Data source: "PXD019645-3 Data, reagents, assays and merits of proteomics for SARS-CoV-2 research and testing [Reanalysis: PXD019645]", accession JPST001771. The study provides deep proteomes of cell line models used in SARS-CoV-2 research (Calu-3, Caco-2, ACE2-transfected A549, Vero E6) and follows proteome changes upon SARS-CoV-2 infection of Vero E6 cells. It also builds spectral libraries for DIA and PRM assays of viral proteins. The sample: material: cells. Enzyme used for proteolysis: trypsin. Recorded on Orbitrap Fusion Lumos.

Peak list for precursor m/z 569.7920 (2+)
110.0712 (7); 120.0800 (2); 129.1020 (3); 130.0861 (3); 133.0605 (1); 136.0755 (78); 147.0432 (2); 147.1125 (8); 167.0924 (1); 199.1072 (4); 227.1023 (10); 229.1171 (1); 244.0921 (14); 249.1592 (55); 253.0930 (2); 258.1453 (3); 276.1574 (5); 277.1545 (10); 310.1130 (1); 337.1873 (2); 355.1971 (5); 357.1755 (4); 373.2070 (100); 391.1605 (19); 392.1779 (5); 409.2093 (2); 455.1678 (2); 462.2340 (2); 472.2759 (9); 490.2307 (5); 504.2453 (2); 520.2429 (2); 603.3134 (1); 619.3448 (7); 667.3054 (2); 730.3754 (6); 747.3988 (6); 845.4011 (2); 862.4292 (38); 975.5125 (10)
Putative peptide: YLDQFVPEK [0.99]
PTMs: none
Elemental formula: C54H79N11O16
Precursor error: -1.0 ppm
Intensity explained: 95%
Bond coverage: 8 of 8
Order not shown by the fragments: none
Annotation:
y(1) 147.1125
y(2) 276.1574
y(3) 373.2070
y(4) 472.2759
y(5) 619.3448
y(6) 747.3988
y(7) 862.4292
y(8) 975.5125
b(2) 277.1545
b(3) 392.1779
b(4) 520.2429
b(5) 667.3054
y(1)-H2O 129.1020
y(1)-NH3 130.0861
y(2)-H2O 258.1453
y(3)-H2O 355.1971
y(6)-NH3 730.3754
y(7)-NH3 845.4011
a(2) 249.1592
internal PE-CO 199.1072
internal PE 227.1023
internal LD 229.1171
internal DQ 244.0921
internal LDQ 357.1755
internal DQF 391.1605
internal DQFV 490.2307
internal LDQF 504.2453
imm F 120.0800
imm Y 136.0755